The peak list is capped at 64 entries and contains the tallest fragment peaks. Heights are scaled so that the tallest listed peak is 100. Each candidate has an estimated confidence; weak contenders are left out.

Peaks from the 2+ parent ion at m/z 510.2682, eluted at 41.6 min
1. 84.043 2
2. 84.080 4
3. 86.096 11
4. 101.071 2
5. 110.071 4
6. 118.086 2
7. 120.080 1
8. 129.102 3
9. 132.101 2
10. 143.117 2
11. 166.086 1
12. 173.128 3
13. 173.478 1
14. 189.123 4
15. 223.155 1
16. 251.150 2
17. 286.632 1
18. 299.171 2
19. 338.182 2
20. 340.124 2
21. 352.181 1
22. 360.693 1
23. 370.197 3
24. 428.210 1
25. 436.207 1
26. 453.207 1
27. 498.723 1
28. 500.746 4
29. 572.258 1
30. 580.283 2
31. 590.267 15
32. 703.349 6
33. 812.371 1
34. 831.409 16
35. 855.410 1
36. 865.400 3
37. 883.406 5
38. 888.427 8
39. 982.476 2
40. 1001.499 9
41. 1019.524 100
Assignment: HLHSDLQGL
ID confidence: 0.99
Mods: none
Explained intensity: 80%
Bond coverage: 5 of 8
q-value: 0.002
Protein's organism: Homo sapiens
Neutral mass: 1018.522 Da
Order not shown by the fragments: H1-L2, H3-D5
Explained peaks:
1. 84.043 2 = Imm-Q-NH3
2. 84.080 4 = none
3. 86.096 11 = Imm-L/I
4. 101.071 2 = Imm-Q
5. 110.071 4 = Imm-H
6. 118.086 2 = none
7. 120.080 1 = none
8. 129.102 3 = none
9. 132.101 2 = y1
10. 143.117 2 = none
11. 166.086 1 = none
12. 173.128 3 = none
13. 173.478 1 = none
14. 189.123 4 = y2
15. 223.155 1 = a2
16. 251.150 2 = b2
17. 286.632 1 = b5-H2O++
18. 299.171 2 = y3-H2O
19. 338.182 2 = int. LHS
20. 340.124 2 = int. HSD
21. 352.181 1 = b6++
22. 360.693 1 = none
23. 370.197 3 = b3-H2O
24. 428.210 1 = none
25. 436.207 1 = b8-NH3++
26. 453.207 1 = int. LHSD
27. 498.723 1 = none
28. 500.746 4 = none
29. 572.258 1 = b5-H2O
30. 580.283 2 = none
31. 590.267 15 = b5
32. 703.349 6 = b6
33. 812.371 1 = none
34. 831.409 16 = b7
35. 855.410 1 = none
36. 865.400 3 = none
37. 883.406 5 = none
38. 888.427 8 = b8
39. 982.476 2 = none
40. 1001.499 9 = none
41. 1019.524 100 = prec

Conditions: Species sampled: Homo sapiens. Recorded for this sample: run type: fraction series; strain: SK-N-MC expressing HLA-A*02:01; material: cells; health: Ewing sarcoma; treatment: untreated; extract: HLA class I peptides (bb7.2 immunoprecipitation); fraction: 8. The spectra come from peptides that were not subjected to protease digestion. For these measurements the instrument was Orbitrap Fusion.